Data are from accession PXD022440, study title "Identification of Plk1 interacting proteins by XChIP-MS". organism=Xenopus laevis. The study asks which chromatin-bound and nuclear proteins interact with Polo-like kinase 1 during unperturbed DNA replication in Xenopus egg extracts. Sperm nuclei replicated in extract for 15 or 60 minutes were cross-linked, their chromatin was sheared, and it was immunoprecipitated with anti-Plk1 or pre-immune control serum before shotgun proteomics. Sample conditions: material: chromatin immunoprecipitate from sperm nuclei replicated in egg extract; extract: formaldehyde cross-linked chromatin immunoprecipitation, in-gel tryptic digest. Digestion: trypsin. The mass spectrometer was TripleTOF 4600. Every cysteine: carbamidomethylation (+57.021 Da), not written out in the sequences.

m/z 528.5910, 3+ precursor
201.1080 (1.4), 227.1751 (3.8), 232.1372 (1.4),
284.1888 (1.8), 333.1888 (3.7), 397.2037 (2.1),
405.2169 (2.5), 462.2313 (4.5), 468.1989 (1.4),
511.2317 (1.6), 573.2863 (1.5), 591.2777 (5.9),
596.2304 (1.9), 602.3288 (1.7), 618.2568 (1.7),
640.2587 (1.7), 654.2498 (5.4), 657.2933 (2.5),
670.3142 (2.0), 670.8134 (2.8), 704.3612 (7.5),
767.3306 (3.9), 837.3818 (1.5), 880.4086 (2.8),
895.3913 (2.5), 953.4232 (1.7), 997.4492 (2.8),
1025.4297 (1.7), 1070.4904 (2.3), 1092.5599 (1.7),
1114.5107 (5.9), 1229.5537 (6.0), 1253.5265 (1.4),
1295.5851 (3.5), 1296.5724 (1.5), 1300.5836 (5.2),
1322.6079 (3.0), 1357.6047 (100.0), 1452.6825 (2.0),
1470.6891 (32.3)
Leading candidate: LIDM(ox)RDAYQEWK
Probability: 40%
Lower-ranked matches: n/a
What each peak is: 1357.6047 (y10); 1470.6891 (y11); 462.2313 (y3); 227.1751 (b2); 333.1888 (y2); 1452.6825 (y11-H2O)